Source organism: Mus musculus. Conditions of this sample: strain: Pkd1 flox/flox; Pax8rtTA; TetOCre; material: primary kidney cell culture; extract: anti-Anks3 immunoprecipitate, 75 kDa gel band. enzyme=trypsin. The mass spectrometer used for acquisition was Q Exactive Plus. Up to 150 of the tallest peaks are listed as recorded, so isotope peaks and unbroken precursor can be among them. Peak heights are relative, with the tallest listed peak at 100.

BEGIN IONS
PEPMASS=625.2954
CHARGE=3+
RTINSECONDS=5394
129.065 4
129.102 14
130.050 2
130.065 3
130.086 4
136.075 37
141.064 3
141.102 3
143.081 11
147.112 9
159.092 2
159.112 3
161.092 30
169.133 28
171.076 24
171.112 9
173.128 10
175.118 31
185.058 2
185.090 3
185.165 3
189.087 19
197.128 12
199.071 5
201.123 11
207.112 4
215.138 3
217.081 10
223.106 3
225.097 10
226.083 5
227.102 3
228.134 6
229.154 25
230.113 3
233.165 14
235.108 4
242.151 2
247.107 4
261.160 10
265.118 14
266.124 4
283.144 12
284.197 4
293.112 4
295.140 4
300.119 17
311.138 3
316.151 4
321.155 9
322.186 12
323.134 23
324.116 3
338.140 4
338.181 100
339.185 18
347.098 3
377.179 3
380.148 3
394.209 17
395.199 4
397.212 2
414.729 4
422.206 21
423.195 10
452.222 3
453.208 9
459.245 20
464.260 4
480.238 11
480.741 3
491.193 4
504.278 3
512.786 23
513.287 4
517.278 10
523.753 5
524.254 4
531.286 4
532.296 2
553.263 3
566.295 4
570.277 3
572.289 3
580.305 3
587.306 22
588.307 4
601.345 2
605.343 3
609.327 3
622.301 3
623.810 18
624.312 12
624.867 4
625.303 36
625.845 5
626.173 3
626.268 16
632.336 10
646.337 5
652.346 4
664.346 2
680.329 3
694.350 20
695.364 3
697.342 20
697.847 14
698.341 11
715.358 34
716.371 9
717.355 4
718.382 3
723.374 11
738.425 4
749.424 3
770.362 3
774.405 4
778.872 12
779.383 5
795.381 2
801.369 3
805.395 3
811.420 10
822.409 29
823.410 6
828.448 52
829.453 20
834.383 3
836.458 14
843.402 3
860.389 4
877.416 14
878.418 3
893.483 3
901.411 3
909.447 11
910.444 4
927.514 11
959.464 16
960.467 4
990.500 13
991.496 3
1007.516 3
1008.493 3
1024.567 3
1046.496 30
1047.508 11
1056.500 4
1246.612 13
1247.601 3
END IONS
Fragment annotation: 175.118: y(1) +R | 338.181: y(2) +Y | 453.208: y(3) +D | 566.295: y(4) +L | 694.350: y(5) +Q | 822.409: y(6) +Q | 959.464: y(7) +H | 480.238: y(7)++ | 1046.496: y(8) +S | 523.753: y(8)++ | 1246.612: y(10) +SL | 697.342: y(11)++ +F | 778.872: y(12)++ +Y | 843.402: y(13)++ +E | 189.087: b(2) +TS | 321.155: y(2)-NH3 | 770.362: y(12)-NH3++ | 834.383: y(13)-H2O++ | 171.076: b(2)-H2O | 300.119: b(3)-H2O | 161.092: a(2) | 136.075: immonium Y | 339.185: y(2) M+1 | 480.741: y(7)++ M+1 | 524.254: y(8)++ M+1 | 697.847: y(11)++ M+1 | 823.410: y(6) M+1 | 960.467: y(7) M+1 | 1047.508: y(8) M+1
First choice: TSEYFSLSHQQLDYR
Est. probability: 0.99
Modified residues: none; Formula: C83H120N22O28; Monoisotopic mass: 1872.8642 Da; Bonds covered: 12 of 14; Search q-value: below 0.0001; Protein: Semaphorin-3C (Sema3c, Q62181); Protein positions: 41-55; Order not fixed by the main ion series: T1-S2, S6-L7